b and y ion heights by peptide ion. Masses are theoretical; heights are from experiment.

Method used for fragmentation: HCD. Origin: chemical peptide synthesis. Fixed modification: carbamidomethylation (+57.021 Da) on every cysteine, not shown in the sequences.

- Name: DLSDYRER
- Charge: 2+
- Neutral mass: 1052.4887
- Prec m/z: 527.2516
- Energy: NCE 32
175.119 270 (y1)
229.118 120 (b2)
304.162 40 (y2)
312.167 929 (y4^2)
316.150 20 (b3)
369.680 50 (y5^2)
413.196 110 (y6^2)
431.177 10 (b4)
460.263 10 (y3)
469.738 999 (y7^2)
623.326 40 (y4)
738.353 30 (y5)
750.342 40 (b6)
825.385 70 (y6)
879.384 120 (b7)

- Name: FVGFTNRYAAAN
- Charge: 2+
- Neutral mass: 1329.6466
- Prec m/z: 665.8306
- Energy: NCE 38
133.061 989 (y1)
204.098 220 (y2)
247.144 639 (b2)
275.135 30 (y3)
304.166 360 (b3)
552.282 20 (b5)
665.337 60 (y6)
779.379 120 (y7)
822.426 100 (b7)
880.427 310 (y8)
985.489 40 (b8)
1027.496 100 (y9)
1056.526 80 (b9)
1084.517 999 (y10)
1127.563 80 (b10)
1183.585 60 (y11)
1198.600 30 (b11)

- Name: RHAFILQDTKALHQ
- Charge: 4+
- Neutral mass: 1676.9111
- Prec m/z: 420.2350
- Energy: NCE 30
147.076 440 (y1)
147.587 130 (b2^2)
183.106 90 (b3^2)
256.640 150 (b4^2)
284.135 310 (y2)
294.167 340 (b2)
298.679 60 (y5^2)
313.182 719 (b5^2)
349.203 260 (y6^2)
365.204 500 (b3)
369.724 60 (b6^2)
397.219 90 (y3)
433.753 40 (b7^2)
468.257 310 (y4)
470.746 120 (y8^2)
491.267 110 (b8^2)
512.273 649 (b4)
527.288 270 (y9^2)
541.791 30 (b9^2)
583.830 80 (y10^2)
596.352 100 (y5)
625.357 999 (b5)
641.357 90 (b11^2)
657.364 60 (y11^2)
697.399 60 (y6)
738.441 190 (b6)
766.428 30 (b13^2)
812.426 150 (y7)
866.500 30 (b7)
940.485 60 (y8)
1053.569 50 (y9)

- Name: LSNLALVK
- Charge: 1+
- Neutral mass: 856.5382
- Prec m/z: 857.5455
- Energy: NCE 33
147.113 170 (y1)
201.123 150 (b2)
246.181 200 (y2)
315.166 290 (b3)
359.265 280 (y3)
428.250 180 (b4)
430.302 310 (y4)
499.287 999 (b5)
612.372 290 (b6)
657.429 120 (y6)
711.440 110 (b7)
744.461 180 (y7)